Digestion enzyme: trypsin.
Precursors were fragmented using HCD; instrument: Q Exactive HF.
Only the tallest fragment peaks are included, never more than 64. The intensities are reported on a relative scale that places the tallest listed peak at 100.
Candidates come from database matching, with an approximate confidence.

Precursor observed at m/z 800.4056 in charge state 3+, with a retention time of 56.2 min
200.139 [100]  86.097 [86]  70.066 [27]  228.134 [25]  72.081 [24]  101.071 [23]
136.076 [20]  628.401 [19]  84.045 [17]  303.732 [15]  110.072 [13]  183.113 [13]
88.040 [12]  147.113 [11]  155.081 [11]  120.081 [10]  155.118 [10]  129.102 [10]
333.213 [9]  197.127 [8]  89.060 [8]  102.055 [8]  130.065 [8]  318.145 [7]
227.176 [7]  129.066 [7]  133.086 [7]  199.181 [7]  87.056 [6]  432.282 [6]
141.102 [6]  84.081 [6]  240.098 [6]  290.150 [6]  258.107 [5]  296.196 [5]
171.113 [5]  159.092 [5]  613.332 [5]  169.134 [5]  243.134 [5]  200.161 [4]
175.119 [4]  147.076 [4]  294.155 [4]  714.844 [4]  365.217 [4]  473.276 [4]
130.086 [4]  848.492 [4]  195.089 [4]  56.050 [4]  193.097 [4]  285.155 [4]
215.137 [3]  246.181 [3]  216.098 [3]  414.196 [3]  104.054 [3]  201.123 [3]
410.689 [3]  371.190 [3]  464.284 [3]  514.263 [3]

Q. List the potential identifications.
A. NIGEIM[Oxidation]HSWLEQPGYPVVSVK - 0.98

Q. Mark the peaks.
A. immonium P (70.066) | immonium V (72.081) | immonium E-H2O (84.045) | immonium K-NH3 (84.081) | immonium L/I (86.097) | a1 (87.056) | immonium Q (101.071) | immonium E (102.055) | immonium M (104.054) | immonium H (110.072) | y1-H2O (129.102) | y1-NH3 (130.086) | immonium Y (136.076) | y1 (147.113) | internal-PG (155.081) | immonium W (159.092) | internal-PV-CO (169.134) | internal-IG (171.113) | internal-PV (197.127) | a2 (200.139) | internal-EI-CO (215.137) | b2 (228.134) | internal-EQ-H2O (240.098) | internal-EI (243.134) | y2 (246.181) | internal-EQ (258.107) | b3 (285.155) | internal-PVV (296.196) | internal-PGY (318.145) | y3 (333.213) | internal-LEQ (371.190) | b4 (414.196) | y4 (432.282) | y9++ (473.276) | internal-PGYPV (514.263) | internal-PGYPVV (613.332) | y6 (628.401) | y8 (848.492)

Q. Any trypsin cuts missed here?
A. It has none.

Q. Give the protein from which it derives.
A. Aminopeptidase (R53137_KAKDMLNK_01322, A0ABM9MZI2), residues 427 to 447 (other genes whose proteins hold it: 1).

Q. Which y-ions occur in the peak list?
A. y1, y2, y3, y4, y6, y8 and y9.

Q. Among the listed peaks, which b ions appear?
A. b2, b3 and b4.